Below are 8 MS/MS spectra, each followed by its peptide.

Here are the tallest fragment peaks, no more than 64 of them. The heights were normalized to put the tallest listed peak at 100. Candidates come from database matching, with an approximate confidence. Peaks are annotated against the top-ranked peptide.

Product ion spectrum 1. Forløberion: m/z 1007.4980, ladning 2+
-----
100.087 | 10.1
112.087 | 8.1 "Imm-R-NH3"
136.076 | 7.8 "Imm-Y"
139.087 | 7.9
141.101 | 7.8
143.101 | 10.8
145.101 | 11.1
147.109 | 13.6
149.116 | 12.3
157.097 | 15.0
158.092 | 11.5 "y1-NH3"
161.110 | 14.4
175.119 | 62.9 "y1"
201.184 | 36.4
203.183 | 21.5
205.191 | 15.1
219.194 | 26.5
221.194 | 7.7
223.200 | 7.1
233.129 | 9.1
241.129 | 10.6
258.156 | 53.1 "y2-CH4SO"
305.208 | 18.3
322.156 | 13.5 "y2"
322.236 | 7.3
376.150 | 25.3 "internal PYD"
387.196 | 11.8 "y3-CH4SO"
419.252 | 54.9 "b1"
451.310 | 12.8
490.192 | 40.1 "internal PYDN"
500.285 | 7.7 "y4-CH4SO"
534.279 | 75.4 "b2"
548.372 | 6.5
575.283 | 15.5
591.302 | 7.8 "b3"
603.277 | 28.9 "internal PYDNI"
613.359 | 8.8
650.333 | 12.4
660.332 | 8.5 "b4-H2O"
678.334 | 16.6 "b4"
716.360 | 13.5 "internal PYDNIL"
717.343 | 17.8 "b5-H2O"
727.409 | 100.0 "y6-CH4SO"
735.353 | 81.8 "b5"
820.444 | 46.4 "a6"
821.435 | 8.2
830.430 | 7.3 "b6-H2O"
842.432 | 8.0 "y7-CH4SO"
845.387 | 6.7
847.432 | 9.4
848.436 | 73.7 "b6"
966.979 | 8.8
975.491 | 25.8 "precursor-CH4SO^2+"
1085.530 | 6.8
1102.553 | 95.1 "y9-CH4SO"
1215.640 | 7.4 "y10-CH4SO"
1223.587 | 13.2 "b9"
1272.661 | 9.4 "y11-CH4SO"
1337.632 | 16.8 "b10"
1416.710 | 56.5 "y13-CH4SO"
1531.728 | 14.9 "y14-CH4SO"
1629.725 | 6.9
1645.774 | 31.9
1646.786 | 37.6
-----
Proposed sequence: [+304.2054]-NDGSGIPYDNILEM[+15.9949]R (99%)
Modifications: an iTRAQ 8-plex tag on the N-terminus and oxidation on M14 | Monoisotopic mass: 2012.9780 Da

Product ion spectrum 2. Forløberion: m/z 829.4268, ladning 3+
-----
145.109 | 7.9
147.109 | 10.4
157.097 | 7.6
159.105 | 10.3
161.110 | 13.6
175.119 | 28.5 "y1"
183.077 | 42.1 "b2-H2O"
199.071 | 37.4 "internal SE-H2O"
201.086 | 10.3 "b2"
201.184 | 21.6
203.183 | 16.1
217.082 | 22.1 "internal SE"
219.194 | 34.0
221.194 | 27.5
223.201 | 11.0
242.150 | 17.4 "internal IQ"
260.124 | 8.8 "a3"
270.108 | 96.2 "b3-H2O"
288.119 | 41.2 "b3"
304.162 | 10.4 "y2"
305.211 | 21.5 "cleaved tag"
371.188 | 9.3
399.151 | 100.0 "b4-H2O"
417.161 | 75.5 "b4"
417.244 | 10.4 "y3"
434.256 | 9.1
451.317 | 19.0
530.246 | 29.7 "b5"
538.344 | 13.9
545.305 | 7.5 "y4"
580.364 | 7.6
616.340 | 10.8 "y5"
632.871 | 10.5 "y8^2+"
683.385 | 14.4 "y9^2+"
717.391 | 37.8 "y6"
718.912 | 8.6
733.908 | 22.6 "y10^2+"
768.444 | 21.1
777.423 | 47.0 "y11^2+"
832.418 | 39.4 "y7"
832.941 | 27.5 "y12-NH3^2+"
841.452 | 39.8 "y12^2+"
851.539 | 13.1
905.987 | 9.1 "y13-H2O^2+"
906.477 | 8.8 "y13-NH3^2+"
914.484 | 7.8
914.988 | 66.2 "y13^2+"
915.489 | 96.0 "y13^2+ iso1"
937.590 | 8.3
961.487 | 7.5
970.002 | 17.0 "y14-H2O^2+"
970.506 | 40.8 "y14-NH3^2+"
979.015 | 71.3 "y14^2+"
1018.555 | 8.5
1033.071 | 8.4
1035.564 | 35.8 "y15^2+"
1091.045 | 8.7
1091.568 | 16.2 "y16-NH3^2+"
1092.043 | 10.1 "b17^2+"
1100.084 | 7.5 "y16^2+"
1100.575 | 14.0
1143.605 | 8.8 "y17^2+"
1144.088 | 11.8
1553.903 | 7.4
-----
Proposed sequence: [+42.0106]-SASEIQFQSTTK[+304.2054]DTAQLER (99%)
Modifications: acetylation on the N-terminus and an iTRAQ 8-plex tag on K12 | Monoisotopic mass: 2485.2603 Da

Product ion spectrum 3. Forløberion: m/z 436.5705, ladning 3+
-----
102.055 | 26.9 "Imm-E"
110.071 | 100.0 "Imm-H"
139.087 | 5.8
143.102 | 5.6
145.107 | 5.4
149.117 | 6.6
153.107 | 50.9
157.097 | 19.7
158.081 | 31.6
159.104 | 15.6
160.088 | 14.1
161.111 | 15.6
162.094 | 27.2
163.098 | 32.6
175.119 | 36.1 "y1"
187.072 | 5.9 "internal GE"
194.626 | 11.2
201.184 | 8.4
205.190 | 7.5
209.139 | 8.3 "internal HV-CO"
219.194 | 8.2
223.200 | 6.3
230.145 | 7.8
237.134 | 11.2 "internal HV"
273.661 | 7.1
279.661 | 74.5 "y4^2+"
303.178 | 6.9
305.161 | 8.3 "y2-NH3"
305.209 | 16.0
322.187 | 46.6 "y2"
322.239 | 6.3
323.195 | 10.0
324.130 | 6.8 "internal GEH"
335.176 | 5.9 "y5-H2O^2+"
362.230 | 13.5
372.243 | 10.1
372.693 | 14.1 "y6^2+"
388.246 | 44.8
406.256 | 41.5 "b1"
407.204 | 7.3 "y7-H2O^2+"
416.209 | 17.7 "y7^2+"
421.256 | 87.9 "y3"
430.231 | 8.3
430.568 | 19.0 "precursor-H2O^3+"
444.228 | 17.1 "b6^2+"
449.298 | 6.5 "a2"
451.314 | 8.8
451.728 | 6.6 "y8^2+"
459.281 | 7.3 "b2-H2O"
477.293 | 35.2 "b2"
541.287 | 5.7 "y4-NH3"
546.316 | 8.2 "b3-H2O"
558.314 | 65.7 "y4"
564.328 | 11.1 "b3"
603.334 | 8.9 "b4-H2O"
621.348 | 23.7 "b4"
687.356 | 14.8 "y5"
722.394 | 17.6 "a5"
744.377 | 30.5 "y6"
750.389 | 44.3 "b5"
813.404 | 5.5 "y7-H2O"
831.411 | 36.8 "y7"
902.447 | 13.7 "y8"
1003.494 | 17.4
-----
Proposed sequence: [+304.2054]-TASGEHVFR (99%)
Modifications: an iTRAQ 8-plex tag on the N-terminus | Monoisotopic mass: 1306.6937 Da

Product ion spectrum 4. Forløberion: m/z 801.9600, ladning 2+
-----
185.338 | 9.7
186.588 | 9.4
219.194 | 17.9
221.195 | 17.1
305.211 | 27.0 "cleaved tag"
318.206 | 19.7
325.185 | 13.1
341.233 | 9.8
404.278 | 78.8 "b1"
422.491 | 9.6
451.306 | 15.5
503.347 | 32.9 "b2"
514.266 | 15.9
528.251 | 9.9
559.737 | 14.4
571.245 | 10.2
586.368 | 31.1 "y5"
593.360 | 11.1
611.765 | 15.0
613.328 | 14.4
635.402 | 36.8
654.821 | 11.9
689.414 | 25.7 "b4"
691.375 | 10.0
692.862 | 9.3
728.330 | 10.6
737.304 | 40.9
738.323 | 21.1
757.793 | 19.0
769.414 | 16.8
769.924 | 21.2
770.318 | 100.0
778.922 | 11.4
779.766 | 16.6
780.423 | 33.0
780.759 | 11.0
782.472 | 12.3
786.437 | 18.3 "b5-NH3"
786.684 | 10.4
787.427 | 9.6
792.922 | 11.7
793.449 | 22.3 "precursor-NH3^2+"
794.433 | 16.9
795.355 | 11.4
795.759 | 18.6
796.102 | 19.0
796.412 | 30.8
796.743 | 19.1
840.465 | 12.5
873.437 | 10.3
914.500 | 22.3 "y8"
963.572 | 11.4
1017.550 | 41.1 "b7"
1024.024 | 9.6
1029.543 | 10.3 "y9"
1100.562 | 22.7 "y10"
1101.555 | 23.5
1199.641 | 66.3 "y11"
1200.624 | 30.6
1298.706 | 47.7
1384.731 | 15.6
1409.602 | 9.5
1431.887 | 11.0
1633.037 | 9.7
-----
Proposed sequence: [+304.2054]-VVADNVDVNVVR (90%)
Modifications: an iTRAQ 8-plex tag on the N-terminus | Monoisotopic mass: 1601.9044 Da

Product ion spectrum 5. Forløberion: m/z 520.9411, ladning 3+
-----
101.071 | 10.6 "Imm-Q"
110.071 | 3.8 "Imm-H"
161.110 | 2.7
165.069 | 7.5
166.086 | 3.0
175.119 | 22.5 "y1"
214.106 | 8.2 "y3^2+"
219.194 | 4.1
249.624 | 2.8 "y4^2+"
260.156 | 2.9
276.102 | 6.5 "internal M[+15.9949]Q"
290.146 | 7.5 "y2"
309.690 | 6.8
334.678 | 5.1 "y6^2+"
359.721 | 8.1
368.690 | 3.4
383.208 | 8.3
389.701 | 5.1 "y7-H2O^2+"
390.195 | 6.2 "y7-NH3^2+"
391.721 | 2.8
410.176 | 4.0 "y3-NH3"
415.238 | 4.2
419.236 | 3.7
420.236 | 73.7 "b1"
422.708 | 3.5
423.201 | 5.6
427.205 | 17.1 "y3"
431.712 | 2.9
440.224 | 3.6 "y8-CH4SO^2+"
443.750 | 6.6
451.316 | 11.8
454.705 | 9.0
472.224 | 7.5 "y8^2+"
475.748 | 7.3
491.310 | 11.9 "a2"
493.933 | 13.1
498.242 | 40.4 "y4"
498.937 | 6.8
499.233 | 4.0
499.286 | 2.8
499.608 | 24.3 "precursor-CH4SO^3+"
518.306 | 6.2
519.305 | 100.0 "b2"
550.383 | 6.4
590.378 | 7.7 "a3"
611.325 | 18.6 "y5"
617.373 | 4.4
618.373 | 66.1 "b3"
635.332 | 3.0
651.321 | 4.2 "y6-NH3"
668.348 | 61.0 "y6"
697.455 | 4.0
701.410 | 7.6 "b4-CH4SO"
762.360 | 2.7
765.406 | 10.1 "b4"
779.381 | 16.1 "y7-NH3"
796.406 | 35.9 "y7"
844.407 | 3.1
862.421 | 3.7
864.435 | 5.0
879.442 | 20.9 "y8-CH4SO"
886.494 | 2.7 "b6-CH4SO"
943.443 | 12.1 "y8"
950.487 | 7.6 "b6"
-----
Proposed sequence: [+304.2054]-DVVM[+15.9949]QGLAHDR (99%)
Modifications: an iTRAQ 8-plex tag on the N-terminus and oxidation on M4 | Monoisotopic mass: 1559.8033 Da

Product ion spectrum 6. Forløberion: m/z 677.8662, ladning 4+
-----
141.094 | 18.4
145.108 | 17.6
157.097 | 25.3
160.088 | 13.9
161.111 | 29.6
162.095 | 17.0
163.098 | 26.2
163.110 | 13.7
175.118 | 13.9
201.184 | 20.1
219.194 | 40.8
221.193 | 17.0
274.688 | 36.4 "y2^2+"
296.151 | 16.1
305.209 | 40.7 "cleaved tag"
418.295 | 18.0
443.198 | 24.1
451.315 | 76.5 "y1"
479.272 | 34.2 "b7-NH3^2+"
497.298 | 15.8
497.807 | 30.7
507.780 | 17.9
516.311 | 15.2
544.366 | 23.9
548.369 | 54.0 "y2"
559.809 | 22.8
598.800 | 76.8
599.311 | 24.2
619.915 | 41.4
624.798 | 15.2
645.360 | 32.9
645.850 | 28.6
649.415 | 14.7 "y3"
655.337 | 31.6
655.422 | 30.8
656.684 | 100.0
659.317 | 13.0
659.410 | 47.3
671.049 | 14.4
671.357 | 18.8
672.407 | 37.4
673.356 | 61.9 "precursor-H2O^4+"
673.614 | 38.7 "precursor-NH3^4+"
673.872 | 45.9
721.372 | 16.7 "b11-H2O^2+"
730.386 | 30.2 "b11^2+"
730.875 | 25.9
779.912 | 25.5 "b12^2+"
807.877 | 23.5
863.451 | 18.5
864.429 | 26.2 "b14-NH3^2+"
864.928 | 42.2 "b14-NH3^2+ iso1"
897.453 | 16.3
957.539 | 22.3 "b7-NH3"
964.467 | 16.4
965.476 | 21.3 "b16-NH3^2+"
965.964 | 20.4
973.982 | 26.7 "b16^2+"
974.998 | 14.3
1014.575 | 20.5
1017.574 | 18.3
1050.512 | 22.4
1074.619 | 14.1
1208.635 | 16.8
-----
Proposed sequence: [+304.2054]-GTGLANRC[+57.0215]PEVVGEDSITPK[+304.2054] (90%)
Modifications: an iTRAQ 8-plex tag on the N-terminus, carbamidomethylation on C8 and an iTRAQ 8-plex tag on K20 | Monoisotopic mass: 2707.4424 Da

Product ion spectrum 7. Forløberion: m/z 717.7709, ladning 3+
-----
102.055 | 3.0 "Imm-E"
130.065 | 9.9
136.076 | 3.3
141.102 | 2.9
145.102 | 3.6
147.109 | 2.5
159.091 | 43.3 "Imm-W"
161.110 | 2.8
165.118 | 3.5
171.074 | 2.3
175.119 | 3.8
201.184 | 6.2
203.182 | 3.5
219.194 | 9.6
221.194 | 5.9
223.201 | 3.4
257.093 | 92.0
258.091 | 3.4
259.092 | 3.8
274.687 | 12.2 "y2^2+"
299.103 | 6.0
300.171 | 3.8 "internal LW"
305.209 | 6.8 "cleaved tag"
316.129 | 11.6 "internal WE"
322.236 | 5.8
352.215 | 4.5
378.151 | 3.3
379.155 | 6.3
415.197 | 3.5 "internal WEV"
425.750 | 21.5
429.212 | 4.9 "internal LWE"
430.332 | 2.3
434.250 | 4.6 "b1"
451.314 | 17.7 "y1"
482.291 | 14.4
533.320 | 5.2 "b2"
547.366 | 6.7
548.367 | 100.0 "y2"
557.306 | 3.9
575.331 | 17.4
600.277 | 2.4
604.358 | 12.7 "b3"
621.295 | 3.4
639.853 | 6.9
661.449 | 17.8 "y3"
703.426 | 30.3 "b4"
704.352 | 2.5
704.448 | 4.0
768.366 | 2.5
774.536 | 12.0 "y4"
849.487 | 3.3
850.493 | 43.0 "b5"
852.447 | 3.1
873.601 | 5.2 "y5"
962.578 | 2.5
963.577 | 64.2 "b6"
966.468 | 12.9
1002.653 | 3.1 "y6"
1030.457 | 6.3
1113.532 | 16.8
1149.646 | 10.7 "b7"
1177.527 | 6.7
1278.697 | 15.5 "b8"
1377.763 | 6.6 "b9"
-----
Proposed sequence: [+304.2054]-EVAVFLWEVILPK[+304.2054] (99%)
Modifications: an iTRAQ 8-plex tag on the N-terminus and an iTRAQ 8-plex tag on K13 | Monoisotopic mass: 2150.2965 Da

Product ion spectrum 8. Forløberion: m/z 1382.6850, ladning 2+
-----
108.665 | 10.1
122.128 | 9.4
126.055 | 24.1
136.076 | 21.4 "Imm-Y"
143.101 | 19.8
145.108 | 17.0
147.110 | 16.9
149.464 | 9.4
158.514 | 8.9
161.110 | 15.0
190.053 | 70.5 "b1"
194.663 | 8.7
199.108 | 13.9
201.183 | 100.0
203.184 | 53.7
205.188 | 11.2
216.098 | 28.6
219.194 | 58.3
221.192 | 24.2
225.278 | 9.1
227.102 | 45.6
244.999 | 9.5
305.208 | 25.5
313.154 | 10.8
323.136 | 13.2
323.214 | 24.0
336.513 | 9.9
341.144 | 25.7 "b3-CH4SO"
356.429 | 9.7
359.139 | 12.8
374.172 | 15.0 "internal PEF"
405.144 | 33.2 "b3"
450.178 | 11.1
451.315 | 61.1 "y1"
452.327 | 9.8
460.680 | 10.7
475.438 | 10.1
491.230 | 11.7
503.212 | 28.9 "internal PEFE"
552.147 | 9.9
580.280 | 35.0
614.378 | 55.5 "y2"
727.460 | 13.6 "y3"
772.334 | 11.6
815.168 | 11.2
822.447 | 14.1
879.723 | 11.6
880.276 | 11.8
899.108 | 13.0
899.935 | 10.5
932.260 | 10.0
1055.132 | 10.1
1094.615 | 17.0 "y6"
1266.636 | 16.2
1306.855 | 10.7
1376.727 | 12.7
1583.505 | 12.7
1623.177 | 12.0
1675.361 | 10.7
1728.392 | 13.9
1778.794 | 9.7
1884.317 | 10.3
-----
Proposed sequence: [+42.0106]-M[+15.9949]NTPEFEK[+304.2054]ESDYGFIYK[+304.2054] (90%)
Modifications: acetylation on the N-terminus, oxidation on M1, an iTRAQ 8-plex tag on K8 and an iTRAQ 8-plex tag on K17 | Monoisotopic mass: 2763.3563 Da

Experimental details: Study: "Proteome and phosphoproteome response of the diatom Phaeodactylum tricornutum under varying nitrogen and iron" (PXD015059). Biological source: Phaeodactylum tricornutum. Digested with trypsin. The data come from LTQ Orbitrap Velos.